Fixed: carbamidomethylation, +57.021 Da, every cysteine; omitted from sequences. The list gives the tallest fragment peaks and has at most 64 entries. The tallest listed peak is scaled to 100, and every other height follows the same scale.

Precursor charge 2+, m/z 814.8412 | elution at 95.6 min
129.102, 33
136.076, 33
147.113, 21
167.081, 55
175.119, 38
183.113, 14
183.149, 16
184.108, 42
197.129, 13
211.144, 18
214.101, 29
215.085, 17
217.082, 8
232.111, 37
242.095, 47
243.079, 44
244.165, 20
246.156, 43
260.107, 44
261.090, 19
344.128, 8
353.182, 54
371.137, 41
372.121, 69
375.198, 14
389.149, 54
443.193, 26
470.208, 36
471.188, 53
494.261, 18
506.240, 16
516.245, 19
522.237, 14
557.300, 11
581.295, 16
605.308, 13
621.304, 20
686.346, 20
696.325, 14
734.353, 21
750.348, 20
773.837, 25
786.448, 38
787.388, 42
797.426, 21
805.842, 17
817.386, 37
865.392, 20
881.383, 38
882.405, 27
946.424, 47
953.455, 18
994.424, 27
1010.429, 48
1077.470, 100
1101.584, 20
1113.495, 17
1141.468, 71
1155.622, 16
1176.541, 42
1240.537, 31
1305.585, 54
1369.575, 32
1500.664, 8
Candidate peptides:
1. QMEVMEM(ox)EVMEAR (70%)
2. QMEVMEMEVM(ox)EAR (25%)
The doubt is over which residue is modified.
Taxon: Mus musculus | Neutral mass: 1627.668 Da
Assigned peaks under the best match: y1 (175.119), y2 (246.156), y3 (375.198), y4 (506.240), y5 (605.308), y6 (734.353), y7 (881.383), y8 (1010.429), y9 (1141.468), y10 (1240.537), y11 (1369.575), b2 (260.107), b3 (389.149), y7-CH4SO (817.386), y8-CH4SO (946.424), y9-CH4SO (1077.470), y10-CH4SO (1176.541), y11-CH4SO (1305.585), b2-H2O (242.095), b2-NH3 (243.079), b3-H2O (371.137), b3-NH3 (372.121), b4-H2O (470.208), b4-NH3 (471.188), a2 (232.111), p-H2O++ (805.842), internal-ME (261.090)

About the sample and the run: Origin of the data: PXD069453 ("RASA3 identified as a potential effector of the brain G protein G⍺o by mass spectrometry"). Taxonomy: Mus musculus. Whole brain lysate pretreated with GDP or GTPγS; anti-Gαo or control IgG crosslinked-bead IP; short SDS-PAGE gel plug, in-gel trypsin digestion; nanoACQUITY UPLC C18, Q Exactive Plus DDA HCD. Conditions of this sample: material: whole brain lysate immunoprecipitate; treatment: control IgG IP; extract: gel plug in-gel tryptic digest. Digested with trypsin. Fragmentation: HCD; instrument: Q Exactive Plus.